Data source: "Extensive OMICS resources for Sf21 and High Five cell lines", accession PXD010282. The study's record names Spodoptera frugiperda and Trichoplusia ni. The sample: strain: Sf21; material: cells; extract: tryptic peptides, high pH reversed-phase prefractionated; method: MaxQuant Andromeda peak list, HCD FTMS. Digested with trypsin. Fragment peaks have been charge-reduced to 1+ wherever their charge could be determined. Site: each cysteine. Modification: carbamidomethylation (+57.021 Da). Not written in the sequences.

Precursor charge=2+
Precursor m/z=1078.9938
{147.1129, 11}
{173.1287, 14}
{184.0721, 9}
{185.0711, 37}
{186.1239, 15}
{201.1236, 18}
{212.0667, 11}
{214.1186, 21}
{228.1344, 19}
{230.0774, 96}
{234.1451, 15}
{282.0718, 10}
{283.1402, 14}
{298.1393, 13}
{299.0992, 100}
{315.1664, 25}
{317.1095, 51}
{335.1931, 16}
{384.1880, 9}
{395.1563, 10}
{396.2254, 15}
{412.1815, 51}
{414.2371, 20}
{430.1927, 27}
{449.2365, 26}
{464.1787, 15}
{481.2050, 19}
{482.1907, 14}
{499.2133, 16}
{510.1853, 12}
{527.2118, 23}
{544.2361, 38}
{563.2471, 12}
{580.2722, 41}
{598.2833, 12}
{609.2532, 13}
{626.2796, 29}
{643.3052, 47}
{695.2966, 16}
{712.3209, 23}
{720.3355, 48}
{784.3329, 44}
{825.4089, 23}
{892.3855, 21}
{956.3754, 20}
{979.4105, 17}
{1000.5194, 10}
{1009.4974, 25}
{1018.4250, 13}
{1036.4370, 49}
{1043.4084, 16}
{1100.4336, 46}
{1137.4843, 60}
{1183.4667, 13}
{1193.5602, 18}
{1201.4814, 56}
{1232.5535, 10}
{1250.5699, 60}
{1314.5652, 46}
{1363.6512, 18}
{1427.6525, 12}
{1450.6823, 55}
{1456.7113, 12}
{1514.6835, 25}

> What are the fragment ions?
y1 +K = 147.1129; y2 +S = 234.1451; y3 +T = 335.1931; y4 +N = 449.2365; y5 +M = 580.2722; y7 +GM[Oxidation] = 784.3329; y9 +GD = 956.3754; y10 +S = 1043.4084; y11 +G = 1100.4336; y12 +T = 1201.4814; y13 +I = 1314.5652; y14 +I = 1427.6525; y15 +S = 1514.6835; b2 +ND = 230.0774; b3 +S = 317.1095; b4 +L = 430.1927; b5 +N = 544.2361; b6 +V = 643.3052; y5-NH3 = 563.2471; y7-CH4SO = 720.3355; y9-CH4SO = 892.3855; y10-CH4SO = 979.4105; y11-CH4SO = 1036.4370; y12-CH4SO = 1137.4843; y12-H2O = 1183.4667; y13-CH4SO = 1250.5699; y14-CH4SO = 1363.6512; y15-CH4SO = 1450.6823; b2-H2O = 212.0667; b3-H2O = 299.0992; b4-H2O = 412.1815; b5-NH3 = 527.2118; b6-NH3 = 626.2796; b7-H2O = 712.3209; b8-H2O = 825.4089; internal SL-CO = 173.1287; internal NV-CO = 186.1239; internal SL = 201.1236; internal NV = 214.1186; internal LN = 228.1344; internal SLN = 315.1664; internal SLNV = 414.2371

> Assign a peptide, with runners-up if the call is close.
NDSLNVSIITGSGDGM[Oxidation]MNTSK
How sure: 95%
Next best: n/a